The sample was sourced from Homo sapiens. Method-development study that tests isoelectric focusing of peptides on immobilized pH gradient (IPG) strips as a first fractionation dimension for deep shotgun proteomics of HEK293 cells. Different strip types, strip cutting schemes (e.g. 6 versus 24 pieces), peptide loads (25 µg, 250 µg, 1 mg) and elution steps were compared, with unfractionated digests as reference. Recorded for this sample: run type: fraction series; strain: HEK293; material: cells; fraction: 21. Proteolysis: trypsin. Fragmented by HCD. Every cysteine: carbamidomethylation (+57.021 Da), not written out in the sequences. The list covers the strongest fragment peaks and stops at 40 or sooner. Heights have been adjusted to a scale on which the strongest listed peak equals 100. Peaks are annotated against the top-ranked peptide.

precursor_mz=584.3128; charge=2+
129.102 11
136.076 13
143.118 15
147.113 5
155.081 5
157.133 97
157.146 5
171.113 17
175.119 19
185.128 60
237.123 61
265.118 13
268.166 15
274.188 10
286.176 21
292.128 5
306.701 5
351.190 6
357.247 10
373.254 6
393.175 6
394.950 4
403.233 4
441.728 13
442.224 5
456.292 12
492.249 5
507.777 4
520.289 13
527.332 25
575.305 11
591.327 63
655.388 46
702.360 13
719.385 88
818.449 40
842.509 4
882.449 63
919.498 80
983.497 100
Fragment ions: imm(Y) = 136.08, a2 = 157.13, y1 = 175.12, b2 = 185.13, internal TY-CO = 237.12, internal TY = 265.12, b3-H2O = 268.17, y2 = 274.19, b3 = 286.18, internal YQ = 292.13, y3 = 373.25, internal TYQ = 393.18, y7²⁺ = 441.73, y4-CH4SO = 456.29, y8²⁺ = 492.25, y4 = 520.29, y5-CH4SO = 527.33, parent-H2O²⁺ = 575.31, y5 = 591.33, y6-CH4SO = 655.39, y6-NH3 = 702.36, y6 = 719.39, y7-CH4SO = 818.45, y7 = 882.45, y8-CH4SO = 919.50, y8 = 983.50
Top hit: AITYQAM(+15.99)VVR - 99%
PTMs: oxidation on M7 | Theoretical neutral mass: 1166.6118 Da | Bond coverage: 8 of 9 | From protein: Pseudouridylate synthase PUS7L (PUS7L, Q9H0K6) | Observed mass: 1166.611 Da | Order not shown by the fragments: A1-I2